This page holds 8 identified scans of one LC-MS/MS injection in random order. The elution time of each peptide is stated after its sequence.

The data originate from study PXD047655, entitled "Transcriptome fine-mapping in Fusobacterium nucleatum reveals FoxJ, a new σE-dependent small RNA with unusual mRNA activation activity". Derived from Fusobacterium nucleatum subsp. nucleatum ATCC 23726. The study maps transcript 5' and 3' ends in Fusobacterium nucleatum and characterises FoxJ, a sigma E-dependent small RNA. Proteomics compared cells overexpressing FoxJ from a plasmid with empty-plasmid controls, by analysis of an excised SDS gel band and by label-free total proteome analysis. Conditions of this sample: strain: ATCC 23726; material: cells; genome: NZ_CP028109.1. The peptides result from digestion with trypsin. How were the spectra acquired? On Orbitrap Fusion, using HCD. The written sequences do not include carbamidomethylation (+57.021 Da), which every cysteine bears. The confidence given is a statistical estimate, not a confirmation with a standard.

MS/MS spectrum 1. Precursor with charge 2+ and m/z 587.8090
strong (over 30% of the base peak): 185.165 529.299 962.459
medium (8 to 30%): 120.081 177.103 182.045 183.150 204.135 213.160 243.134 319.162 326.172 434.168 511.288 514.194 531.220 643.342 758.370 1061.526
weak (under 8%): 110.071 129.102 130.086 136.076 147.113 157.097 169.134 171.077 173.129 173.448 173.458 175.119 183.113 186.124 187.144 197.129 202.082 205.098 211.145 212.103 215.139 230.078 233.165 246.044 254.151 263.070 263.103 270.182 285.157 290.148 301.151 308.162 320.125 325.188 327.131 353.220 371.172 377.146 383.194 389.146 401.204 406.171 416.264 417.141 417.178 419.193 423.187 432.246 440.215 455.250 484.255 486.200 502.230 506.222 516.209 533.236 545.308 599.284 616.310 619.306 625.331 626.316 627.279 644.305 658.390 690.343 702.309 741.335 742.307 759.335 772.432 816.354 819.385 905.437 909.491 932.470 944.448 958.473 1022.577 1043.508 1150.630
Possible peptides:
1. IVGFDNPIDGK, confident
Ions assigned: 185.17 -> a(2), 529.30 -> y(5), 962.46 -> y(9), 319.16 -> y(3), 326.17 -> internal PID, 213.16 -> b(2), 643.34 -> y(6), 204.14 -> y(2), 758.37 -> y(7), 120.08 -> imm F, 177.10 -> internal GF-CO, 183.15 -> internal PI-CO, 434.17 -> internal GFDN, 511.29 -> y(5)-H2O, 1061.53 -> y(10), 129.10 -> y(1)-H2O, 270.18 -> b(3), 205.10 -> internal GF, 905.44 -> y(8), 320.13 -> internal GFD, 440.22 -> internal DNPI, 230.08 -> internal DN, 211.15 -> internal PI, 325.19 -> internal NPI, 432.25 -> y(4), 147.11 -> y(1), 301.15 -> y(3)-H2O, 626.32 -> y(6)-NH3, 383.19 -> internal PIDG, 327.13 -> internal DNP, 944.45 -> y(9)-H2O, 377.15 -> internal FDN, 157.10 -> internal VG, 186.12 -> y(2)-H2O, 419.19 -> internal VGFD, 263.10 -> internal FD, 625.33 -> y(6)-H2O, 130.09 -> y(1)-NH3, 212.10 -> internal NP, 371.17 -> y(7)-NH3^2, 202.08 -> internal DN-CO
Eluted at 74.3 min

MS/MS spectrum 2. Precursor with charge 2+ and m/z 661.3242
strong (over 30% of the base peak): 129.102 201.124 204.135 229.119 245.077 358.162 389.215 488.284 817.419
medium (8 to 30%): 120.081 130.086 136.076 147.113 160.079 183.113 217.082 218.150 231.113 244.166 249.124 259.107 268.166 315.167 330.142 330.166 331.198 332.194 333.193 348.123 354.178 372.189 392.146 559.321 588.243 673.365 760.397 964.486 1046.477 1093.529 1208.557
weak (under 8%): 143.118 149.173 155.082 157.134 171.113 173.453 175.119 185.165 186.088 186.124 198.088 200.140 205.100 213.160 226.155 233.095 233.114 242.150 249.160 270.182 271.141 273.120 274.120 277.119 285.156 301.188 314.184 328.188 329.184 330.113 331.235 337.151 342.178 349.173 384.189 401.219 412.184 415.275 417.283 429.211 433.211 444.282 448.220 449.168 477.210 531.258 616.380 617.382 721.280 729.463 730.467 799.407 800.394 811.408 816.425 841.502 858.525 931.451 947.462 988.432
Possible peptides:
1. IDEFGSNAVGQGK, confident
Ions assigned: 389.22 -> y(4), 229.12 -> b(2), 817.42 -> y(9), 201.12 -> a(2), 488.28 -> y(5), 245.08 -> internal DE, 204.14 -> y(2), 358.16 -> b(3), 129.10 -> y(1)-H2O, 147.11 -> y(1), 964.49 -> y(10), 559.32 -> y(6), 120.08 -> imm F, 760.40 -> y(8), 673.37 -> y(7), 330.14 -> internal GSNA, 217.08 -> internal DE-CO, 372.19 -> y(4)-NH3, 315.17 -> y(3)-NH3, 249.12 -> internal EF-CO, 332.19 -> y(3), 330.17 -> a(3), 1208.56 -> y(12), 259.11 -> internal EF-H2O, 392.15 -> internal DEF, 130.09 -> y(1)-NH3, 1093.53 -> y(11), 314.18 -> y(3)-H2O, 171.11 -> internal AV, 800.39 -> y(9)-NH3, 186.09 -> internal NA, 186.12 -> y(2)-H2O, 799.41 -> y(9)-H2O, 273.12 -> internal SNA, 285.16 -> internal NAV, 342.18 -> internal NAVG, 143.12 -> internal AV-CO, 947.46 -> y(10)-NH3, 277.12 -> internal EF, 449.17 -> internal DEFG
Eluted at 50.5 min

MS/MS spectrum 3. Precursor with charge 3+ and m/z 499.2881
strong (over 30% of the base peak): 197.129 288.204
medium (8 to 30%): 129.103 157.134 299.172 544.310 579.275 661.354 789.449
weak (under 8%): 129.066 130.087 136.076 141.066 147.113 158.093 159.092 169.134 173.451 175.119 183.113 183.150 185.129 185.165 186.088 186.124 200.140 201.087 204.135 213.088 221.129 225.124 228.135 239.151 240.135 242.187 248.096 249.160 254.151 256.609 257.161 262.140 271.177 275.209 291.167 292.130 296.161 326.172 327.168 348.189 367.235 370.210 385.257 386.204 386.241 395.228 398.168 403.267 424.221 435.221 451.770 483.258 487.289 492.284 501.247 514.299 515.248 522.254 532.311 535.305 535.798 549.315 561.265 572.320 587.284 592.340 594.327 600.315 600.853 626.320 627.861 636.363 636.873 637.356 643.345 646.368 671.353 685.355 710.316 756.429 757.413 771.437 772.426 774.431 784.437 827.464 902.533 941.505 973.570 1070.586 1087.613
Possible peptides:
1. (-17.03)-QIALNAIKEEQKK, confident
Ions assigned: 197.13 -> a(2), 129.10 -> y(1)-H2O, 789.45 -> y(6), 299.17 -> internal ALN, 544.31 -> y(9)^2, 661.35 -> y(5), 147.11 -> y(1), 643.35 -> y(5)-H2O, 902.53 -> y(7), 600.85 -> y(10)^2, 487.29 -> y(8)^2, 535.80 -> y(9)-NH3^2, 370.21 -> internal ALNA, 130.09 -> y(1)-NH3, 275.21 -> y(2), 973.57 -> y(8), 532.31 -> y(4), 395.23 -> y(6)^2, 451.77 -> y(7)^2, 1087.61 -> y(9), 225.12 -> b(2), 296.16 -> b(3), 386.20 -> internal EQK, 403.27 -> y(3), 515.25 -> internal KEEQ, 386.24 -> y(3)-NH3, 771.44 -> y(6)-H2O, 385.26 -> y(3)-H2O, 594.33 -> b(6), 514.30 -> y(4)-H2O, 627.86 -> y(11)-NH3^2, 1070.59 -> y(9)-NH3, 535.31 -> y(9)-H2O^2, 592.34 -> y(10)-NH3^2, 772.43 -> y(6)-NH3
Eluted at 67.1 min

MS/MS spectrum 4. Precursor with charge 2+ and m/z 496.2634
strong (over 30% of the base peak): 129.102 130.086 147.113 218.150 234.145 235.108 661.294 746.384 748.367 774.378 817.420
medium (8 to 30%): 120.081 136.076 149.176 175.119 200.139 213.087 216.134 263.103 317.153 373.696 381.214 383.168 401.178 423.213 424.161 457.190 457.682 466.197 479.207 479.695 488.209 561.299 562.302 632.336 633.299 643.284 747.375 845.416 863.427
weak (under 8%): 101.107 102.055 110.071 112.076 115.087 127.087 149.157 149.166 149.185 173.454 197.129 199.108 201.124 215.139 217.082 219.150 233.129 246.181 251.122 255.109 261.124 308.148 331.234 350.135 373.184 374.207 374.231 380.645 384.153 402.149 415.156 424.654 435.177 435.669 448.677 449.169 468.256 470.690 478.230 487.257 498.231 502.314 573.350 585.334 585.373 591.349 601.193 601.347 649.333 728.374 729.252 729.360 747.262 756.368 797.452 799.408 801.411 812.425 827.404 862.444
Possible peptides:
1. EDRPYLAK, confident
Ions assigned: 129.10 -> y(1)-H2O, 147.11 -> y(1), 746.38 -> a(6), 661.29 -> b(5), 130.09 -> y(1)-NH3, 817.42 -> a(7), 774.38 -> b(6), 218.15 -> y(2), 845.42 -> b(7), 401.18 -> b(3), 633.30 -> a(5), 643.28 -> b(5)-H2O, 423.21 -> b(7)^2, 136.08 -> imm Y, 383.17 -> b(3)-H2O, 200.14 -> y(2)-H2O, 201.12 -> y(2)-NH3, 101.11 -> imm K, 374.23 -> y(6)^2, 102.06 -> a(1), 217.08 -> a(2), 756.37 -> b(6)-H2O, 487.26 -> p-H2O^2, 591.35 -> y(5), 498.23 -> b(4), 384.15 -> b(3)-NH3, 331.23 -> y(3), 373.18 -> a(3), 827.40 -> b(7)-H2O, 374.21 -> internal PYL
Eluted at 34.0 min

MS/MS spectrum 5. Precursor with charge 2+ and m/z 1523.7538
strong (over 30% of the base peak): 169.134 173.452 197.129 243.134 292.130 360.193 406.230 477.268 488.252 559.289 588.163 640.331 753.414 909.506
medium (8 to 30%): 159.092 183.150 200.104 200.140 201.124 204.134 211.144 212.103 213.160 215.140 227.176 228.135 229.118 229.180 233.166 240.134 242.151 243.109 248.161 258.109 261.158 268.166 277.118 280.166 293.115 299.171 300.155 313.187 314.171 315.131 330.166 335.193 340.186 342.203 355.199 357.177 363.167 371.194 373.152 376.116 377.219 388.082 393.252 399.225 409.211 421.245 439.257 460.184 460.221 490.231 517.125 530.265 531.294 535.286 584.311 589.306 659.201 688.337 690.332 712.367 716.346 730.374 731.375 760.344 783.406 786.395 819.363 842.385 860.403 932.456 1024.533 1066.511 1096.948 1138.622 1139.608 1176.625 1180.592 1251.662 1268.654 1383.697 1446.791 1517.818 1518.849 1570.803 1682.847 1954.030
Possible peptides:
1. EIPVYQAMSTMLNSVMNIDGVLYAASTK, confident
Ions assigned: 488.25 -> internal PVYQ, 909.51 -> y(9), 559.29 -> internal PVYQA, 477.27 -> y(5), 640.33 -> y(6), 753.41 -> y(7), 360.19 -> internal PVY, 406.23 -> y(4), 243.13 -> b(2), 1024.53 -> y(10), 690.33 -> internal PVYQAM, 335.19 -> y(3), 363.17 -> internal YQA, 215.14 -> a(2), 783.41 -> b(7)-H2O, 1251.66 -> y(12), 248.16 -> y(2), 421.25 -> b(4)-H2O, 712.37 -> b(6)-H2O, 584.31 -> b(5)-H2O, 1682.85 -> y(16), 340.19 -> b(3), 932.46 -> b(8), 460.22 -> internal TMLN, 730.37 -> b(6), 439.26 -> b(4)
Eluted at 133.8 min

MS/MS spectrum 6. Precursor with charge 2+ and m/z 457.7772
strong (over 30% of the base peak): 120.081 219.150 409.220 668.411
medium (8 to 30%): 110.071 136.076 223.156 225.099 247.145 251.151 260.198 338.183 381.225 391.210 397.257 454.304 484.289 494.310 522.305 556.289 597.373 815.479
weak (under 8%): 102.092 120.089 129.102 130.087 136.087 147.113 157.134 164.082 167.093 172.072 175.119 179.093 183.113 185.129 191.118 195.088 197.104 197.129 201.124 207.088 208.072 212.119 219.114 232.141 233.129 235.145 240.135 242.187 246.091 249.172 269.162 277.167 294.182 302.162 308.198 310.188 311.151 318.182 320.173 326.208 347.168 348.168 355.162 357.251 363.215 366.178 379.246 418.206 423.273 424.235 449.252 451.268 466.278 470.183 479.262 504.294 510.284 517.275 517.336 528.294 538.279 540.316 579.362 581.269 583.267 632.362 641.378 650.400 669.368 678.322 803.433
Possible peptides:
1. VFALSHIK, confident
Ions assigned: 120.08 -> imm F, 219.15 -> a(2), 409.22 -> internal ALSH, 668.41 -> y(6), 338.18 -> internal LSH, 225.10 -> internal SH, 110.07 -> imm H, 484.29 -> y(4), 247.15 -> b(2), 397.26 -> y(3), 251.15 -> internal HI, 597.37 -> y(5), 223.16 -> internal HI-CO, 260.20 -> y(2), 815.48 -> y(7), 197.10 -> internal SH-CO, 191.12 -> internal FA-CO, 320.17 -> internal LSH-H2O, 147.11 -> y(1), 219.11 -> internal FA, 129.10 -> y(1)-H2O, 130.09 -> y(1)-NH3, 451.27 -> internal LSHI, 318.18 -> b(3), 207.09 -> internal SH-H2O, 157.13 -> internal AL-CO, 650.40 -> y(6)-H2O, 185.13 -> internal AL, 466.28 -> y(4)-H2O, 242.19 -> y(2)-H2O, 579.36 -> y(5)-H2O, 379.25 -> y(3)-H2O, 183.11 -> internal LS-H2O, 201.12 -> internal LS
Eluted at 57.5 min

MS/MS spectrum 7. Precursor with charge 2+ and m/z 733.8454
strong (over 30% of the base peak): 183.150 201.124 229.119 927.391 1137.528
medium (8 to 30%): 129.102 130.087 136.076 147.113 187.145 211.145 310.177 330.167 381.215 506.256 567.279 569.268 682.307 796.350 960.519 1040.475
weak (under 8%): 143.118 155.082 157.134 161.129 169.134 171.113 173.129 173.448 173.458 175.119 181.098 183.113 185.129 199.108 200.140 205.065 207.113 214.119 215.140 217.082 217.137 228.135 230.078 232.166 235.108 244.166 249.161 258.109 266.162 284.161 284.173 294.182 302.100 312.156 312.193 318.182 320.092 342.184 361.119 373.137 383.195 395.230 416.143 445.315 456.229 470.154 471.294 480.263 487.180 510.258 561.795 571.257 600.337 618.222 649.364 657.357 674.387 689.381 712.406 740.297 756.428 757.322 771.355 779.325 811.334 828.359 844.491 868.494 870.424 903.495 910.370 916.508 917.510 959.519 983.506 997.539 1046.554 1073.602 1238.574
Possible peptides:
1. DITPLMNDGEAYK, confident
Ions assigned: 201.12 -> a(2), 927.39 -> y(8), 229.12 -> b(2), 183.15 -> internal PL-CO, 1137.53 -> y(10), 136.08 -> imm Y, 567.28 -> y(5), 796.35 -> y(7), 211.15 -> internal PL, 1040.48 -> y(9), 147.11 -> y(1), 310.18 -> y(2), 381.22 -> y(3), 569.27 -> y(10)^2, 129.10 -> y(1)-H2O, 187.15 -> internal IT-CO, 682.31 -> y(6), 130.09 -> y(1)-NH3, 330.17 -> b(3), 571.26 -> internal PLMND, 171.11 -> internal TP-CO, 207.11 -> internal AY-CO, 199.11 -> internal TP, 215.14 -> internal IT, 258.11 -> internal GEA, 312.19 -> internal ITP, 416.14 -> internal NDGE, 456.23 -> internal PLMN, 779.33 -> y(7)-NH3, 230.08 -> internal ND, 342.18 -> internal PLM, 1238.57 -> y(11), 510.26 -> y(4), 312.16 -> b(3)-H2O, 294.18 -> internal ITP-H2O, 181.10 -> internal TP-H2O, 373.14 -> internal DGEA, 235.11 -> internal AY, 302.10 -> internal DGE, 361.12 -> internal MND, 910.37 -> y(8)-NH3
Eluted at 73.6 min

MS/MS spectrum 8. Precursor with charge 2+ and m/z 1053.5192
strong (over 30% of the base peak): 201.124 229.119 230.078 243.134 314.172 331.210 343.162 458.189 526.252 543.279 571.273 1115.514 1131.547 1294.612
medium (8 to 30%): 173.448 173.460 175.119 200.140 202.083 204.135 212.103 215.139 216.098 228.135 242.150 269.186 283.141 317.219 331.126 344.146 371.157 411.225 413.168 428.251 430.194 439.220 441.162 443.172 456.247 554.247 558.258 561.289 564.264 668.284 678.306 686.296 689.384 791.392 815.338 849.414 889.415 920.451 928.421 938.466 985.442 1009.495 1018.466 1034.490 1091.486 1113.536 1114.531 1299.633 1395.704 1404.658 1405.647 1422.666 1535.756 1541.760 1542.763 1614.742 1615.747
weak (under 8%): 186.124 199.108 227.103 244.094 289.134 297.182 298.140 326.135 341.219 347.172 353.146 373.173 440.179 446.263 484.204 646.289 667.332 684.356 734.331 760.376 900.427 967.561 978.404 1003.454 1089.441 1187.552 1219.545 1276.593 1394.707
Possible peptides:
1. DIDNIIQYPNACKDELGK, probable
Ions assigned: 1131.55 -> y(10), 571.27 -> b(5), 458.19 -> b(4), 201.12 -> a(2), 243.13 -> internal EL, 229.12 -> b(2), 1294.61 -> y(11), 343.16 -> internal IDN, 543.28 -> y(5)-H2O, 230.08 -> internal DN, 344.15 -> b(3), 554.25 -> b(5)-NH3, 1405.65 -> y(12)-NH3, 204.14 -> y(2), 215.14 -> internal EL-CO, 283.14 -> internal PNA, 200.14 -> internal NI-CO, 920.45 -> y(8), 1535.76 -> y(13), 849.41 -> y(7), 689.38 -> y(6), 456.25 -> internal IDNI, 686.30 -> internal PNACKD, 443.17 -> internal PNAC, 242.15 -> internal IQ, 228.14 -> internal NI, 441.16 -> b(4)-NH3, 561.29 -> y(5), 202.08 -> internal DN-CO, 1114.53 -> y(10)-NH3, 430.19 -> a(4), 1113.54 -> y(10)-H2O, 1034.49 -> y(9), 1422.67 -> y(12), 1404.66 -> y(12)-H2O, 428.25 -> y(4)-H2O, 317.22 -> y(3), 212.10 -> internal PN, 326.14 -> b(3)-H2O, 289.13 -> internal CK, 667.33 -> b(6)-NH3, 373.17 -> internal KDE, 446.26 -> y(4), 1276.59 -> y(11)-H2O, 684.36 -> b(6), 341.22 -> internal NII, 440.18 -> b(4)-H2O, 186.12 -> y(2)-H2O
Eluted at 80.9 min